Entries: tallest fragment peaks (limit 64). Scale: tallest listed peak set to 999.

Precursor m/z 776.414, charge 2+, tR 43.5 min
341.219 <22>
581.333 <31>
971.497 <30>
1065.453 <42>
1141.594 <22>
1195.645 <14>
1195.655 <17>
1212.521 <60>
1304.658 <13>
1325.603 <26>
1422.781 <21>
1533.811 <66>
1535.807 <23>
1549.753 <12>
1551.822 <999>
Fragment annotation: 581.33: y5, 1195.65: y10, 1422.78: y12 +NL, 971.50: b8, 1141.59: b10 +LG, 1304.66: b11 +Y, 1551.82: parent
Call: ENLPFRVDLGYTK (prob. 90%)
Mods: none
Calculated mass: 1550.8093 Da
Share of listed intensity explained: 81%
Order taken from the database: N2-L3, P4-D8, L9-G10, T12-K13

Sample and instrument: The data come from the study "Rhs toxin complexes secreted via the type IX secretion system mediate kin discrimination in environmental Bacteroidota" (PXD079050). The sample comes from Chryseobacterium nematophagum. Experimental condition: material: culture supernatant (secreted proteins); time: overnight culture; extract: TCA precipitation. Protease used: trypsin. Source instrument: timsTOF HT.